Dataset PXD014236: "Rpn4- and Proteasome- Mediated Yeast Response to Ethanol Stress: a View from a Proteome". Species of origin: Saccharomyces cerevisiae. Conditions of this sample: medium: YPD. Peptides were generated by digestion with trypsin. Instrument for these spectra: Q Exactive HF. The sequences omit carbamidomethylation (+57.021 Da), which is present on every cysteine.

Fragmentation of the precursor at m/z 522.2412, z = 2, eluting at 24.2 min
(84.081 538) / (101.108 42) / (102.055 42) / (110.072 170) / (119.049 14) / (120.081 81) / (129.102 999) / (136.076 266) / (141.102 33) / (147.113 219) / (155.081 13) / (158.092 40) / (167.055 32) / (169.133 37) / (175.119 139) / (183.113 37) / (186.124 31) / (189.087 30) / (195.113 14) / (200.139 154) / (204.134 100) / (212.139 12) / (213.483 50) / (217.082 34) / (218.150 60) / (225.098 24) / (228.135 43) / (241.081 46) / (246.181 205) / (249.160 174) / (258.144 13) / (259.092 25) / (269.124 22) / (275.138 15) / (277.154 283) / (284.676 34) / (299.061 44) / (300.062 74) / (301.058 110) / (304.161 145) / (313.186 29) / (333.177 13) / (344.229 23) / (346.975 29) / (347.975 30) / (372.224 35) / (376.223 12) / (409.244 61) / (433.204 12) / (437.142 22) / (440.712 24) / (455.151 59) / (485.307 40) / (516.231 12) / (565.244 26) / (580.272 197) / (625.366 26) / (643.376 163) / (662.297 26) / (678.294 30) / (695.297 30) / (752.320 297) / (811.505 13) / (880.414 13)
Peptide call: YKGDFEER
Confidence: secure
Formula: C46H66N12O16; Monoisotopic mass: 1042.4720 Da; Protein: Heat shock protein 104 (HSP104, P31539); Residues: 257-264; Protein's organism: Saccharomyces cerevisiae; Neutral mass: 1042.468 Da
Assigned peaks:
(84.081 538) imm. K-17 / (101.108 42) imm. K / (102.055 42) imm. E / (110.072 170) ? / (119.049 14) ? / (120.081 81) imm. F / (129.102 999) ? / (136.076 266) imm. Y / (141.102 33) ? / (147.113 219) ? / (155.081 13) ? / (158.092 40) y1-17 / (167.055 32) ? / (169.133 37) ? / (175.119 139) y1 / (183.113 37) ? / (186.124 31) ? / (189.087 30) ? / (195.113 14) ? / (200.139 154) ? / (204.134 100) ? / (212.139 12) ? / (213.483 50) ? / (217.082 34) ? / (218.150 60) ? / (225.098 24) ? / (228.135 43) ? / (241.081 46) ? / (246.181 205) ? / (249.160 174) ? / (258.144 13) ? / (259.092 25) ? / (269.124 22) ? / (275.138 15) b2-17 / (277.154 283) ? / (284.676 34) ? / (299.061 44) ? / (300.062 74) ? / (301.058 110) ? / (304.161 145) y2 / (313.186 29) ? / (333.177 13) ? / (344.229 23) ? / (346.975 29) ? / (347.975 30) ? / (372.224 35) ? / (376.223 12) ? / (409.244 61) ? / (433.204 12) y3 / (437.142 22) ? / (440.712 24) y7^2 / (455.151 59) ? / (485.307 40) ? / (516.231 12) ? / (565.244 26) ? / (580.272 197) y4 / (625.366 26) ? / (643.376 163) ? / (662.297 26) ? / (678.294 30) ? / (695.297 30) y5 / (752.320 297) y6 / (811.505 13) ? / (880.414 13) y7